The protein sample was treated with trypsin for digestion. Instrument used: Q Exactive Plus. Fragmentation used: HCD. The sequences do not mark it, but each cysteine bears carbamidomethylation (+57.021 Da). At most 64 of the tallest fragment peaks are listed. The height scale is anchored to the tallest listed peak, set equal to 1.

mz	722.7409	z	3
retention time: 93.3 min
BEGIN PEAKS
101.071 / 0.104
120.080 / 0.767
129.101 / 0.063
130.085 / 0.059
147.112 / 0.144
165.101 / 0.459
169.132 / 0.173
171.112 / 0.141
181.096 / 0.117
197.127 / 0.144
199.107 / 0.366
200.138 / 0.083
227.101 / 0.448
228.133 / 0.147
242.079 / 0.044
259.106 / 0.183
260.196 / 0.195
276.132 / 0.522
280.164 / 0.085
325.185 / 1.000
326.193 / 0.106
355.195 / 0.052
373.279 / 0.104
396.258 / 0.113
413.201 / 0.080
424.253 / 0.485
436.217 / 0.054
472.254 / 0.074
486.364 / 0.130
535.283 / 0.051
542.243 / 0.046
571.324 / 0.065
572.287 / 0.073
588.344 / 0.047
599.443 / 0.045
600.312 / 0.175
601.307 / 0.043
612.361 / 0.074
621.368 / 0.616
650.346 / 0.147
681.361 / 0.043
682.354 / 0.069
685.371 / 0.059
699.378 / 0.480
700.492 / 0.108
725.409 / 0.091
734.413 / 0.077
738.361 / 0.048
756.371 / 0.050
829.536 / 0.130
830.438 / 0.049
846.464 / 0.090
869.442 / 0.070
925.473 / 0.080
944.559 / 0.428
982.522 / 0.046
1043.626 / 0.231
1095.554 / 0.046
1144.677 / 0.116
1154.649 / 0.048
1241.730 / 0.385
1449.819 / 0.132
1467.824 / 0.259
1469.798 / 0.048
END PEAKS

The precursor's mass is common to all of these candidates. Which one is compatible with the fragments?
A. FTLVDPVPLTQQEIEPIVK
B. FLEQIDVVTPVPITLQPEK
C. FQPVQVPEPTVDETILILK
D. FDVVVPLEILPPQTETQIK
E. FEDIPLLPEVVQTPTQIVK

The answer is C. The b and y ion matches total 1 for A, 1 for B, 19 for C, 3 for D and 3 for E.

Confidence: confident, 99%
Annotated peaks:
147.112 y1+ +K
260.196 y2+ +L
373.279 y3+ +I
486.364 y4+ +L
599.443 y5+ +I
700.492 y6+ +T
829.536 y7+ +E
944.559 y8+ +D
1043.626 y9+ +V
1144.677 y10+ +T
1241.730 y11+ +P
621.368 y11++
1467.824 y13+ +PE
734.413 y13++
276.132 b2+ +FQ
472.254 b4+ +PV
600.312 b5+ +Q
699.378 b6+ +V
925.473 b8+ +PE
129.101 y1-H2O+
130.085 y1-NH3+
612.361 y11-H2O++
1449.819 y13-H2O+
725.409 y13-H2O++
259.106 b2-NH3+
682.354 b6-NH3+
169.132 int(PV-CO)
171.112 int(PT-CO)
181.096 int(PT-H2O)
197.127 int(PV)
199.107 int(PT)
200.138 int(VQ-CO)
227.101 int(PE)
228.133 int(VQ)
325.185 int(QPV)
413.201 int(PTVD)
424.253 int(PVQV)
542.243 int(PTVDE)
650.346 int(PVQVPE)
101.071 imm. Q
120.080 imm. F